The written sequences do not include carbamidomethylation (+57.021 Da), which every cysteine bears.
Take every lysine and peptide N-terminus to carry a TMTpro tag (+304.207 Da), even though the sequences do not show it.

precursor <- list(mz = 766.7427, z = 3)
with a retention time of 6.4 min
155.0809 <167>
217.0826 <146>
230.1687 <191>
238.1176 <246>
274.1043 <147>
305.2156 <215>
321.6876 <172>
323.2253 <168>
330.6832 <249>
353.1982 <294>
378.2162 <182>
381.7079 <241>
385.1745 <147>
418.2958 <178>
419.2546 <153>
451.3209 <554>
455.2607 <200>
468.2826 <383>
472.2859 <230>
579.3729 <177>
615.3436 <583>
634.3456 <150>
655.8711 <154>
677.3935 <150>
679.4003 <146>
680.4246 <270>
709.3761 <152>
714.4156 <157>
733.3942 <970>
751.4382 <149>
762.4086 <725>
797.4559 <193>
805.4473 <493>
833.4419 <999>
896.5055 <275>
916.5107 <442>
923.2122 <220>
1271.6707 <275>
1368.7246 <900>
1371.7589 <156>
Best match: NTNAGAPPGTAYQS(-18.01)PLPLSR
Probability: 0.30
Could also be: none close
Precursor neutral mass: 2297.206 Da
Peak identities:
y4	472.2859
y7 +S(-18.01)PL	751.4382
y12	1271.6707
y13 +P	1368.7246
y14(2+) +P	733.3942
b1 +N	419.2546
b3 +TN	634.3456
b5 +AG	762.4086
b6 +A	833.4419
y4-NH3	455.2607
a6	805.4473
tag ion	305.2156

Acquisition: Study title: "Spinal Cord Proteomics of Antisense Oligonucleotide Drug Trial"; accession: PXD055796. organism=Homo sapiens. Sample details: run type: fraction series; material: spinal cord tissue; extract: high-pH reversed-phase peptide fraction; fraction: 87. The peptides result from digestion with trypsin. MS2 spectra: HCD, acquired on Orbitrap Astral.